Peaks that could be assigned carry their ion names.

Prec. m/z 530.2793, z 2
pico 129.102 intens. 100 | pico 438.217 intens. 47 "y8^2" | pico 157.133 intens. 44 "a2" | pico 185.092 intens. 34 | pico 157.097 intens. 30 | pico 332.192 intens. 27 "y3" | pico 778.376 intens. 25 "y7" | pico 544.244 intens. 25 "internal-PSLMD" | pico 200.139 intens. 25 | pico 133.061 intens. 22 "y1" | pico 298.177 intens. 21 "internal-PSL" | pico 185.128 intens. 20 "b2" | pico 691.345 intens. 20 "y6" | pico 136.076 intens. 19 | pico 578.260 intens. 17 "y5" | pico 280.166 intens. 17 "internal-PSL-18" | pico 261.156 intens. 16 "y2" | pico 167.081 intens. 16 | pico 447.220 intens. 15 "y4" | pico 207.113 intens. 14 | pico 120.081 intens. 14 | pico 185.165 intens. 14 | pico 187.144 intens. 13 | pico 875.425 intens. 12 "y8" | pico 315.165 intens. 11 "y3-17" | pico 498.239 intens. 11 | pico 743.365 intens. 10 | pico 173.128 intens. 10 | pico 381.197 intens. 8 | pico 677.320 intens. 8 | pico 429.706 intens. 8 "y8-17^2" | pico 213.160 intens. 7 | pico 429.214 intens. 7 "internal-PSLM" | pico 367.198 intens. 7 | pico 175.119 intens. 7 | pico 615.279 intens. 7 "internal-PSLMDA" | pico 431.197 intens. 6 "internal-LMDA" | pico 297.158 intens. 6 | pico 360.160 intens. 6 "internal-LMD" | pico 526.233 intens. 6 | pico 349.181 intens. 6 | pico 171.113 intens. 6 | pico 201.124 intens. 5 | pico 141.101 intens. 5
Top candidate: LAPSLMDAKN [0.99]
Formula: C45H78N12O15S; Monoisotopic mass: 1058.5430 Da; Mass error: +1.0 ppm; Explained intensity: 50%; Backbone bonds with an ion: 8 of 9; From protein: Glycine N-acyltransferase-like protein Keg1 (Keg1, Q9DCY0); Protein positions: 142-151; Neutral mass: 1058.544 Da; Peptide ends: one end was not made by the enzyme; Order not fixed by the main ion series: L1-A2

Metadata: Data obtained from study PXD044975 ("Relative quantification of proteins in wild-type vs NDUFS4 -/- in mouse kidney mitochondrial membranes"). The sample analysed here came from Mus musculus. Conditions of this sample: material: kidney mitochondrial membranes; genotype: wild type; health: healthy; time: age 4-5 weeks. Proteolytic enzyme: trypsin. Spectra were acquired by HCD fragmentation; the instrument was Q Exactive HF.